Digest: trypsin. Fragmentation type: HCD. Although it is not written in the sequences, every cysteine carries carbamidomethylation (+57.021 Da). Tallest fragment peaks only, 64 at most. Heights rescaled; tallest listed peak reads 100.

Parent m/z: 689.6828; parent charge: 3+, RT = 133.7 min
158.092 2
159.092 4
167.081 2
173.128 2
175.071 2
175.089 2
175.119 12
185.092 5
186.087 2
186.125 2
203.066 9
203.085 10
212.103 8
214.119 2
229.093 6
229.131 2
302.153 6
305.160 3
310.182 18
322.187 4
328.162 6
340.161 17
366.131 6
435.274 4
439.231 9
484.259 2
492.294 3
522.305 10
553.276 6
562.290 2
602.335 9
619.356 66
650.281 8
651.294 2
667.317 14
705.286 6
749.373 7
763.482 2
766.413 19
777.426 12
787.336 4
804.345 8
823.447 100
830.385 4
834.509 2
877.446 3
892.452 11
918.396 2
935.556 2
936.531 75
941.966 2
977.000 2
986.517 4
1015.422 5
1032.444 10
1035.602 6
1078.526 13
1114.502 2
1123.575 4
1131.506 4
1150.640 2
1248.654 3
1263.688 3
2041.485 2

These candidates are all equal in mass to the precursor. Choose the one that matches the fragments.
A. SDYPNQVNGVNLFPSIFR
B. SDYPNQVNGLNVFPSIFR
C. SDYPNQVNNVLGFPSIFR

Choice C (SDYPNQVNNVLGFPSIFR).

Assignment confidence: 0.99
Marked peaks:
mz,ion
823.45,y7
936.53,y8
619.36,y5
310.18,y5^2+
340.16,internal-PNQ
667.32,internal-PNQVNN
175.12,y1
1032.44,b9
522.31,y4
439.23,internal-PNQV
602.34,y5-NH3
203.07,b2
212.10,internal-PN
804.35,b7
328.16,internal-VNN
229.09,internal-NN
553.28,internal-PNQVN
1035.60,y9
366.13,b3
705.29,b6
1015.42,b9-NH3
185.09,internal-PS
322.19,y2
1131.51,b10
435.27,y3
787.34,b7-NH3
1263.69,y11
305.16,y2-NH3
175.07,a2
918.40,b8
186.13,internal-VN-CO
214.12,internal-VN
167.08,internal-PS-H2O
158.09,y1-NH3